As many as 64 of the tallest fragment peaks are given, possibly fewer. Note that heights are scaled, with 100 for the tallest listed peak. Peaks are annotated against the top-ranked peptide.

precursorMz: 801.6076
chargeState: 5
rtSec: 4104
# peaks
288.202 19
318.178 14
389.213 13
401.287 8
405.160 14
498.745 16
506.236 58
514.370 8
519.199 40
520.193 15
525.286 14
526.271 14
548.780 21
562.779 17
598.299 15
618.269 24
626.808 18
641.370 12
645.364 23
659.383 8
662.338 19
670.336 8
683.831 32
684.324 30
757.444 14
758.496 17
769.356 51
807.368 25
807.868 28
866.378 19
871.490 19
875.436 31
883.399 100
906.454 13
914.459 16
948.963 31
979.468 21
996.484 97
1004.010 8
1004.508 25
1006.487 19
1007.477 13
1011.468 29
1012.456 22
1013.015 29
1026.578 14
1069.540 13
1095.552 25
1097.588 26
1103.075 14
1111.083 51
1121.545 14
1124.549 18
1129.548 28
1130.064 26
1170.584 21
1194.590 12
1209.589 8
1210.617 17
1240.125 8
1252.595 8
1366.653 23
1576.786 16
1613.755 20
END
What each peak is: 318.178 is y3 +GNK | 389.213 is y4 +A | 526.271 is y5 +H | 769.356 is y8 +GGE | 883.399 is y9 +N | 996.484 is y10 +I | 498.745 is y10²⁺ | 1095.552 is y11 +V | 1209.589 is y12 +N | 506.236 is y14³⁺ +C[+57.0215]F | 1613.755 is y15 +P | 807.368 is y15²⁺ | 1129.548 is y21²⁺ | 866.378 is y9-NH3 | 979.468 is y10-NH3 | 405.160 is internal-PC[+57.0215]F | 519.199 is internal-PC[+57.0215]FN | 618.269 is internal-PC[+57.0215]FNV | 659.383 is internal-PIPHTL | 662.338 is internal-PLWQH | 807.868 is y15²⁺ iso1
Matches:
1. GIPLWQHYADIAGNPIPHTLPVPC[+57.0215]FNVINGGEHAGNK, probability 0.85
Molecular formula: C182H271N51O50S | Monoisotopic mass: 4002.9952 Da | Precursor error: +1.6 ppm | Share of listed intensity explained: 44% | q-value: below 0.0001 | From protein: phosphopyruvate hydratase (PHATRDRAFT_bd1572, B7S3N7) | Location: 149-185 | Measured neutral mass: 4003.002 Da | Order taken from the database: G1-I16, P17-V22, C24-F25, G30-E32, G35-K37

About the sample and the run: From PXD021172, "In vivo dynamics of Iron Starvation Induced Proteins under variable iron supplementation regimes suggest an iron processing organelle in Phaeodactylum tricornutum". Origin (species): Phaeodactylum tricornutum. Recorded for this sample: material: cells. The protein sample was treated with trypsin for digestion. The data come from Q Exactive Plus.